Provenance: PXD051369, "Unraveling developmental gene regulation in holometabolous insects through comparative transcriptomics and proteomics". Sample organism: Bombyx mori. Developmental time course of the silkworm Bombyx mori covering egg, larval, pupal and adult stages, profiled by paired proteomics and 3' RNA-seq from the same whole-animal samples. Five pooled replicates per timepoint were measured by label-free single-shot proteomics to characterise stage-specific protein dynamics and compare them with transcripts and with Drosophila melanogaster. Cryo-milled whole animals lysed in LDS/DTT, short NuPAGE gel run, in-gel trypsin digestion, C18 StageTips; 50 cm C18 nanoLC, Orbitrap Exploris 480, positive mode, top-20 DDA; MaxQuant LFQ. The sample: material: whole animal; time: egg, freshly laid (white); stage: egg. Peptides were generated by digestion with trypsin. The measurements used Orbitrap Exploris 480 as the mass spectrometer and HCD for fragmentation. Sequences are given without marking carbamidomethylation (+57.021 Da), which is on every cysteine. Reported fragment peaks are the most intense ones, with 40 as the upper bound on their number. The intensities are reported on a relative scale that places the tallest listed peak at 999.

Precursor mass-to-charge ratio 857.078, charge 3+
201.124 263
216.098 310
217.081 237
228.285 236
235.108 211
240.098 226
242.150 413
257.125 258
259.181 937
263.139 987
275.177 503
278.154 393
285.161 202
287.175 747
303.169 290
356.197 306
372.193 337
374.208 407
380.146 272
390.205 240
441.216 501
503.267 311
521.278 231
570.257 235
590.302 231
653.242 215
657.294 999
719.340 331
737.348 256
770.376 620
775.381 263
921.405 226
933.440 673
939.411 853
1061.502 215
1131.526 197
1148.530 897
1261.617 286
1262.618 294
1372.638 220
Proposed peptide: (+26.02)-LFSFSESDLQQLSQYISEYMK - very likely, 90%
Modified residues: an acetaldehyde adduct on the N-terminus | Calculated monoisotopic mass: 2568.2094 Da | Matched intensity: 77% | Cleavages seen: 14 of 20 | Residues whose order the peaks leave open: L1-F2, S5-E6, S7-D8, L9-Q11, M20-K21
Interpreted peaks: 201.124: int(LS), 216.098: int(SQ), 217.081: int(SE), 235.108: int(FS), 242.150: int(LQ), 257.125: int(QQ), 259.181: a2, 278.154: y2, 287.175: b2, 356.197: b3-H2O, 374.208: b3, 380.146: int(SEY), 441.216: y3, 503.267: b4-H2O, 521.278: b4, 570.257: y4, 590.302: b5-H2O, 657.294: y5, 719.340: b6-H2O, 737.348: b6, 770.376: y6, 921.405: b8-H2O, 933.440: y7, 939.411: b8, 1061.502: y8, 1148.530: y9, 1261.617: y10, 1262.618: y10 isotope, 1372.638: y11-NH3